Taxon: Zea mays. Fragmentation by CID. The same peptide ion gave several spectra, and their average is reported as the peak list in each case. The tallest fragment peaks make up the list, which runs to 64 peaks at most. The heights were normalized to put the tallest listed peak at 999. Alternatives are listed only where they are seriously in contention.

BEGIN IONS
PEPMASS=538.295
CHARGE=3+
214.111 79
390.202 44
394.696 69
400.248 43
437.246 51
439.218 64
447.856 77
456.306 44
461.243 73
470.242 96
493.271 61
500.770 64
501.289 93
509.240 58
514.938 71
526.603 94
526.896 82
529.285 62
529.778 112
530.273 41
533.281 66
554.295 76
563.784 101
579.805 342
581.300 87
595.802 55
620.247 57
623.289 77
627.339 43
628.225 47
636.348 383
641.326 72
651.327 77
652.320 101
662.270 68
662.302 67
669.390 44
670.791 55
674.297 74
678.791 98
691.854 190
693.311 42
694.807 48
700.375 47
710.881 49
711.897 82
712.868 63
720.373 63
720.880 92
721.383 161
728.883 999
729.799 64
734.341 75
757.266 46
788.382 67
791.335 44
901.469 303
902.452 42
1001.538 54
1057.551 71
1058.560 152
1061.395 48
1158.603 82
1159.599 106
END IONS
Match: GVGQLTGVLHDFLEK
Certainty: 0.99
Mods: none; Theoretical neutral mass: 1611.8621 Da; Explained intensity: 53%; Backbone bonds with an ion: 9 of 14
Peak assignments: y5 651.327; y6 788.382; y6++ 394.696; y7 901.469; y8++ 500.770; y9 1057.551; y9++ 529.285; y10 1158.603; y10++ 579.805; y11++ 636.348; y12++ 700.375; y13++ 728.883; y11-H2O++ 627.339; y12-NH3++ 691.854; y13-NH3++ 720.373; b5-H2O 437.246; b11-H2O++ 530.273; internal FLE 390.202; y13-NH3++ iso1 720.880; y13-NH3++ iso2 721.383; y10 iso1 1159.599